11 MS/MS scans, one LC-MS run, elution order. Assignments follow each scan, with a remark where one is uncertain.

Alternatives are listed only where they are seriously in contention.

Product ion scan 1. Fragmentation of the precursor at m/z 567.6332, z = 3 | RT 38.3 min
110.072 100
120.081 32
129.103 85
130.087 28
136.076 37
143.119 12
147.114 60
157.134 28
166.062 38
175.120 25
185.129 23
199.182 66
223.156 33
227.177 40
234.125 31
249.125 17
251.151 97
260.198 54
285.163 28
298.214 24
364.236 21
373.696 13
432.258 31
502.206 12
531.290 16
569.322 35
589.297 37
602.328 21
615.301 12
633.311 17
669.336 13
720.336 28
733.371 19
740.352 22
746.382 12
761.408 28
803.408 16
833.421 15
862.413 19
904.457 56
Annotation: [(110.072, "H immonium"), (129.103, "y1-H2O"), (130.087, "y1-NH3"), (136.076, "Y immonium"), (147.114, "y1"), (223.156, "a2"), (251.151, "b2"), (260.198, "y2"), (364.236, "b3"), (615.301, "y5-H2O"), (633.311, "y5"), (669.336, "y12 2+"), (761.408, "y6")]
Interpretation: LHLAGYDAVKEEDLK
Estimated probability: 0.90
Mods: none | Explained intensity: 45%

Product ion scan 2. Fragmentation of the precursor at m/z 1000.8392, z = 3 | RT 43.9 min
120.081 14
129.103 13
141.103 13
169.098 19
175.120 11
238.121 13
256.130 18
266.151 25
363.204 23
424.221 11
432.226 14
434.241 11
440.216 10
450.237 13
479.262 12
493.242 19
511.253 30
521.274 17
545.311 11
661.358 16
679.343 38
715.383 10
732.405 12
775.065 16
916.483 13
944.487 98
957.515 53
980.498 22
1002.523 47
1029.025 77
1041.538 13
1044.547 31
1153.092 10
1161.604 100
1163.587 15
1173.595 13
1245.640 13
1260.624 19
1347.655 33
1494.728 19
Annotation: [(120.081, "F immonium"), (129.103, "y1-H2O"), (141.103, "a2"), (169.098, "b2"), (238.121, "b3-H2O"), (256.130, "b3"), (266.151, "int PAP"), (363.204, "int PAPP"), (424.221, "int PSAPA"), (434.241, "int PAPPA"), (440.216, "b5"), (450.237, "int PPPAS"), (479.262, "y9 2+"), (493.242, "b6-H2O"), (511.253, "b6"), (521.274, "int PSAPAP"), (679.343, "b8"), (715.383, "y7-NH3"), (732.405, "y7"), (944.487, "b11"), (957.515, "y9"), (980.498, "y19 2+"), (1029.025, "y20 2+"), (1041.538, "b12"), (1044.547, "y10"), (1153.092, "y23-NH3 2+"), (1161.604, "y23 2+"), (1173.595, "y11"), (1245.640, "y25 2+"), (1260.624, "y12"), (1347.655, "y13"), (1494.728, "y14")]
Interpretation: APSPSAPAPPAPPPASLFSSESPQASSSRPK
Estimated probability: 0.98
Mods: none | Explained intensity: 85%

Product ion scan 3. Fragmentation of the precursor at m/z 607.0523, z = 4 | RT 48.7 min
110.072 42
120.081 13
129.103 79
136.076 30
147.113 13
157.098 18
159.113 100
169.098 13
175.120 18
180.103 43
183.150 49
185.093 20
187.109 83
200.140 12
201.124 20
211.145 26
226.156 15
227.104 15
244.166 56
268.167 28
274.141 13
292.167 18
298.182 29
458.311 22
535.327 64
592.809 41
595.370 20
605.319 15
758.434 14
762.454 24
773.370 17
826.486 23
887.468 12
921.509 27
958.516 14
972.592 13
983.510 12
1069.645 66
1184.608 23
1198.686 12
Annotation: [(110.072, "H immonium"), (136.076, "Y immonium"), (175.120, "y1"), (268.167, "int GIP"), (458.311, "y4"), (592.809, "y10 2+"), (595.370, "y5"), (758.434, "y6"), (958.516, "y8"), (1184.608, "y10")]
Interpretation: LM[Oxidation]DIDSEHLGIPEAEYHAIVR at M+1
Estimated probability: 0.80
Also possible: LMDIDSEH[Oxidation]LGIPEAEYHAIVR at M+1 (0.10)

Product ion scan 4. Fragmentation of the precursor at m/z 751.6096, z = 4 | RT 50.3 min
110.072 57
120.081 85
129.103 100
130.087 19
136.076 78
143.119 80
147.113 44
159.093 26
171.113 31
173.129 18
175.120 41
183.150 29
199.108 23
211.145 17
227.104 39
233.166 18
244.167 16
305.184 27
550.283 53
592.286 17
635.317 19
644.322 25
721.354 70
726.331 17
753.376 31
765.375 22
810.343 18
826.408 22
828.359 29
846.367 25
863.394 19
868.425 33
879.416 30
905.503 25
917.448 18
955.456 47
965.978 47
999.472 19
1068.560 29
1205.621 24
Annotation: [(110.072, "H immonium"), (129.103, "y1-H2O"), (130.087, "y1-NH3"), (136.076, "Y immonium"), (147.113, "y1"), (159.093, "W immonium"), (305.184, "y3"), (644.322, "y18 3+"), (753.376, "y21 3+"), (828.359, "b7-H2O"), (846.367, "b7"), (905.503, "y9"), (917.448, "y17 2+"), (965.978, "y18 2+"), (1068.560, "y10"), (1205.621, "y11")]
Interpretation: EGEKWDTPEPGDEVEVHYTGTLLDGTK at M+1
Estimated probability: 0.90
Mods: none | Explained intensity: 44%

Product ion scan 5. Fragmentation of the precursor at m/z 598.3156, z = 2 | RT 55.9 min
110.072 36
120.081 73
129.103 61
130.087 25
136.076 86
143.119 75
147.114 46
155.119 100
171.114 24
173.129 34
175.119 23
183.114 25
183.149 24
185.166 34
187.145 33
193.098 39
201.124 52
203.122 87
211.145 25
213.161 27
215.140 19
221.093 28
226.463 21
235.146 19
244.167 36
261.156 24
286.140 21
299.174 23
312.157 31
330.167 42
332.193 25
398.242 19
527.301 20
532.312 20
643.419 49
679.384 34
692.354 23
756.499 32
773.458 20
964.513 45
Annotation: [(120.081, "F immonium"), (129.103, "y1-H2O"), (130.087, "y1-NH3"), (147.114, "y1"), (203.122, "a2"), (261.156, "y2"), (286.140, "int DGL"), (299.174, "int LAN"), (332.193, "y3"), (532.312, "y5"), (679.384, "y6"), (964.513, "y9")]
Interpretation: VMDGLFSLANK at M+1
Estimated probability: 0.99
Mods: none | Explained intensity: 33%

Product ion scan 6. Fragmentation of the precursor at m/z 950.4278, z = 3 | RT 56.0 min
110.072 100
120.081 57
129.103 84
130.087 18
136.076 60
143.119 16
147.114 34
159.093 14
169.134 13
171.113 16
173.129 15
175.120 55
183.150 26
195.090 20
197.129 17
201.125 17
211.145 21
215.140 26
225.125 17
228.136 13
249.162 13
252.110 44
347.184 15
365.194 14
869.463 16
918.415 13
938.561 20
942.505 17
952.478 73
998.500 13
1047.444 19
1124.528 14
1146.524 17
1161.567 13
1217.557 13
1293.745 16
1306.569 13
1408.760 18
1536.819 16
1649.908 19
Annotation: [(110.072, "H immonium"), (120.081, "F immonium"), (136.076, "Y immonium"), (175.120, "y1"), (869.463, "y8"), (998.500, "y9"), (1161.567, "y10")]
Interpretation: ASSEDLNLFQFNDGQYESAAQLHSR and a sodium ion in place of a proton (+21.982 Da), position not fixed by the fragments
Estimated probability: 0.40

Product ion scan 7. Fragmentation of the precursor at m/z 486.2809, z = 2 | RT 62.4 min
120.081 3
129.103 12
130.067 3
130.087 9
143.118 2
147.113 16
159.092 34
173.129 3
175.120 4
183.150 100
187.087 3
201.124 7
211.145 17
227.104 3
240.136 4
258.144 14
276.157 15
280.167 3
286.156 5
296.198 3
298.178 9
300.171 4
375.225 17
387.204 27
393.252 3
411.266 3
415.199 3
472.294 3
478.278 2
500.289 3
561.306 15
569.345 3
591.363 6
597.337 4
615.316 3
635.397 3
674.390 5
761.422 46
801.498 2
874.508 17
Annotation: [(129.103, "y1-H2O"), (130.087, "y1-NH3"), (147.113, "y1"), (159.092, "W immonium"), (173.129, "int IS-CO"), (183.150, "a2"), (201.124, "int IS"), (211.145, "b2"), (258.144, "y2-H2O"), (276.157, "y2"), (280.167, "b3-H2O"), (286.156, "int WV"), (298.178, "b3"), (300.171, "int LW"), (375.225, "y3"), (387.204, "int SLW"), (393.252, "b4-H2O"), (411.266, "b4"), (415.199, "int WVE"), (500.289, "int ISLW"), (561.306, "y4"), (569.345, "a5"), (597.337, "b5"), (674.390, "y5"), (761.422, "y6"), (874.508, "y7")]
Interpretation: PISLWVEK
Estimated probability: 0.99
Mods: none | Explained intensity: 90%

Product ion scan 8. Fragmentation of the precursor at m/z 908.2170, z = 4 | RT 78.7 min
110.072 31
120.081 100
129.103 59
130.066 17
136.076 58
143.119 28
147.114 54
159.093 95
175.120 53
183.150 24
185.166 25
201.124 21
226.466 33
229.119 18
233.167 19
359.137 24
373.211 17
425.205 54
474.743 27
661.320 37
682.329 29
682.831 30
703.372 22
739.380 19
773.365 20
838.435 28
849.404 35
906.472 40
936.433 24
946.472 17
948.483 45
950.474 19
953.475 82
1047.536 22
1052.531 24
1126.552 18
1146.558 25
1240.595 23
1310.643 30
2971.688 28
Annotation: [(110.072, "H immonium"), (120.081, "F immonium"), (136.076, "Y immonium"), (175.120, "y1"), (201.124, "int DI-CO"), (229.119, "int DI"), (425.205, "b8 2+"), (474.743, "b9 2+"), (682.329, "b13 2+"), (682.831, "b13 2+ isotope"), (703.372, "y14-H2O 2+"), (838.435, "y8"), (849.404, "b8"), (936.433, "y9-NH3"), (948.483, "b9"), (953.475, "y9"), (1047.536, "b10"), (1052.531, "y10"), (1310.643, "y13")]
Interpretation: M[Oxidation]HAHLTAAVVSNDILFLQEVIGNSVN[Deamidated]GTTYAGLR at M+1
Estimated probability: 0.90
Mods: oxidation on M1 and deamidation on N26 | Explained intensity: 53%

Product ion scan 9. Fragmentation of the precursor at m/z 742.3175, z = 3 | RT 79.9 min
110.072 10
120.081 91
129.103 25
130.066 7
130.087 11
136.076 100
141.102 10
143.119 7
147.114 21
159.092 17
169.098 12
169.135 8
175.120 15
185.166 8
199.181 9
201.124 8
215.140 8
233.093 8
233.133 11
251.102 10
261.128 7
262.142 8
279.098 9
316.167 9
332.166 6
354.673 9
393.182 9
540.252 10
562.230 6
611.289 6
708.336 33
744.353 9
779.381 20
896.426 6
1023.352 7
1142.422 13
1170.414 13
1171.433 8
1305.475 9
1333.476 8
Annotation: [(120.081, "F immonium"), (129.103, "y1-H2O"), (130.087, "y1-NH3"), (136.076, "Y immonium"), (141.102, "int AP-CO"), (147.114, "y1"), (169.098, "int AP"), (251.102, "a2"), (262.142, "y2"), (279.098, "b2"), (316.167, "int PAF"), (354.673, "y6 2+"), (393.182, "y3"), (540.252, "y4"), (611.289, "y5"), (708.336, "y6"), (779.381, "y7"), (1023.352, "b9"), (1142.422, "a10"), (1170.414, "b10"), (1333.476, "b11")]
Interpretation: YDFDNTMGGFYIAPAFMDK + a sodium ion in place of a proton (+21.982 Da) (site open)
Estimated probability: 0.90

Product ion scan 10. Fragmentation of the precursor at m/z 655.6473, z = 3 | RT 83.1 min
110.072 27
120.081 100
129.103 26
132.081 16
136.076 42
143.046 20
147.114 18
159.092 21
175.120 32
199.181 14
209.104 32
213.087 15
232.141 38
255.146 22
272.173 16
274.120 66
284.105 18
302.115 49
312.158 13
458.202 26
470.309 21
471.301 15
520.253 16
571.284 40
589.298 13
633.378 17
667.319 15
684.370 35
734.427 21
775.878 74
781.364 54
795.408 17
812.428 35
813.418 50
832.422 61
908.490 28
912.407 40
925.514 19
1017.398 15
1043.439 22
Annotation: [(136.076, "Y immonium"), (159.092, "W immonium"), (175.120, "y1"), (255.146, "y2-NH3"), (272.173, "y2"), (274.120, "a2"), (284.105, "b2-H2O"), (302.115, "b2"), (470.309, "y4"), (633.378, "y5"), (734.427, "y6"), (775.878, "y13 2+"), (832.422, "y14 2+"), (1017.398, "b8")]
Interpretation: DWLSSYENLTTYVVPR and a sodium ion in place of a proton (+21.982 Da), position not fixed by the fragments
Estimated probability: 0.90

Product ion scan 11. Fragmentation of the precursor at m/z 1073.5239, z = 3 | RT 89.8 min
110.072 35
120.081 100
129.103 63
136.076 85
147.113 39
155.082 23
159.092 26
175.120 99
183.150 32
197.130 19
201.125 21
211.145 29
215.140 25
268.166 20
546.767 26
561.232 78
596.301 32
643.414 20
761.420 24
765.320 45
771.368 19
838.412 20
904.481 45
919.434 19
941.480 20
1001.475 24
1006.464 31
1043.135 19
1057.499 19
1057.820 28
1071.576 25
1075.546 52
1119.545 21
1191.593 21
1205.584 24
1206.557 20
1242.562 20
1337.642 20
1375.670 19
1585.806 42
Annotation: [(110.072, "H immonium"), (120.081, "F immonium"), (159.092, "W immonium"), (175.120, "y1"), (197.130, "b2-H2O"), (215.140, "b2"), (546.767, "b10 2+"), (596.301, "b11 2+"), (838.412, "b16-NH3 2+"), (919.434, "y8"), (1006.464, "y9"), (1119.545, "y10"), (1191.593, "b11"), (1337.642, "y12")]
Interpretation: LTGHGHFVQDVVLSSDGMFALSGSWDGELR at M+1
Estimated probability: 0.90
Mods: none | Explained intensity: 37%

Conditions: Digestion of the proteins employed trypsin. The fragments were produced by HCD.